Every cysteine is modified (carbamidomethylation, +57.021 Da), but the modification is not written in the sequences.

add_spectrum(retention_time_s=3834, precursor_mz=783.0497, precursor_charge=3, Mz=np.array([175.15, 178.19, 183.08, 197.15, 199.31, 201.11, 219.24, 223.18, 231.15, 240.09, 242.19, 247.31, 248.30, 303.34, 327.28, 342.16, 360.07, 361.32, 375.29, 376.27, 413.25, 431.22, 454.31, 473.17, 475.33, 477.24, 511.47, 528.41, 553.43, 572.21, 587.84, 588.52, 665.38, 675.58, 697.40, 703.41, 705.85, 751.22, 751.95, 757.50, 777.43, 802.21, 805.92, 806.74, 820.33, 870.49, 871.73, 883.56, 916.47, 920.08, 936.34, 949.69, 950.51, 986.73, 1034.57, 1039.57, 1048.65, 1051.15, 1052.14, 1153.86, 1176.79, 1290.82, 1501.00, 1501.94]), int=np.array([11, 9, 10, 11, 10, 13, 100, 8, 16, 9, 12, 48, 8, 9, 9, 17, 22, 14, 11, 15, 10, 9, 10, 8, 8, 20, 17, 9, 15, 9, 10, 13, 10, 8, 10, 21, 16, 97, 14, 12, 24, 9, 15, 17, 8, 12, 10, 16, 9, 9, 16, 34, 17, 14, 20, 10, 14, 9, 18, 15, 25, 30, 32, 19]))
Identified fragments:
mz,ion
175.15,y1+
303.34,y2+
949.69,y8+
1048.65,y9+
1176.79,y10+
1290.82,y11+
431.22,y11+++
1501.00,y13+
751.22,y13++
936.34,y16++
986.73,y17++
1051.15,y18++
247.31,b2+
376.27,b3+
477.24,b4+
588.52,b5-H2O+
219.24,a2+
950.51,y8+ iso1
1501.94,y13+ iso1
Putative IDs:
1. FVETEIQPLNQVGDQEGCKR (0.99)
Calculated monoisotopic mass: 2346.1274 Da
Intensity explained: 49%
Bond coverage: 10 of 19
Protein match: 3-methylmercaptopropionyl-CoA dehydrogenase (DR_2361, Q9RRX1)
Position in protein: 52-71
Measured neutral mass: 2346.127 Da

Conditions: Digest: trypsin. Fragmentation technique: HCD. Fragment m/z values are accurate only to about 0.5.